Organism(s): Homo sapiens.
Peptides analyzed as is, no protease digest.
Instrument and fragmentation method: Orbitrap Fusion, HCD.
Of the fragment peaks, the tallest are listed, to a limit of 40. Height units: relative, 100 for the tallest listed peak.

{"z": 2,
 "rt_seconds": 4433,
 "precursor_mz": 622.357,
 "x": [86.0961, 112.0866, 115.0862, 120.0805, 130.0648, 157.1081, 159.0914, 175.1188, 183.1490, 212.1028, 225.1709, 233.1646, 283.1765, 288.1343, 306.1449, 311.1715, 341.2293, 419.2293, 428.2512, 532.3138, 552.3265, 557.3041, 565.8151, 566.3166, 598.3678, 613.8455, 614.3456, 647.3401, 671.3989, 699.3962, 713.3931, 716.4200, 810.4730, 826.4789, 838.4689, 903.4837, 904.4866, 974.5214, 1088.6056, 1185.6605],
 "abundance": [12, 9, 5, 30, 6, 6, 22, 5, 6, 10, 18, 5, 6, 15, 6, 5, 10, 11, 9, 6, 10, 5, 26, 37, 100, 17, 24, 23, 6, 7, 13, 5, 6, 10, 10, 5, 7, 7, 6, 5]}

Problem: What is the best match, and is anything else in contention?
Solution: RLAPNFRWAI
Probability: 0.99

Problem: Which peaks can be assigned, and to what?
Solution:
F immonium: 120.0805
parent-NH3^2 isotope: 614.3456
W immonium: 159.0914
parent-NH3^2: 613.8455
L/I immonium: 86.0961
b7-NH3: 838.4689
b3: 341.2293
b5: 552.3265
b7^2: 428.2512
R-NH3 immonium: 112.0866
y8: 974.5214
b6: 699.3962
a6: 671.3989
y7: 903.4837

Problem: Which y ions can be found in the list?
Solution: y7 and y8.

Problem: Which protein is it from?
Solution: Protein BEX3 (BEX3, Q00994), residues 42 to 51.

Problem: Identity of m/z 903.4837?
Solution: The m/z 903.4837 peak is y7, meaning the last 7 residues (PNFRWAI), charge 1+.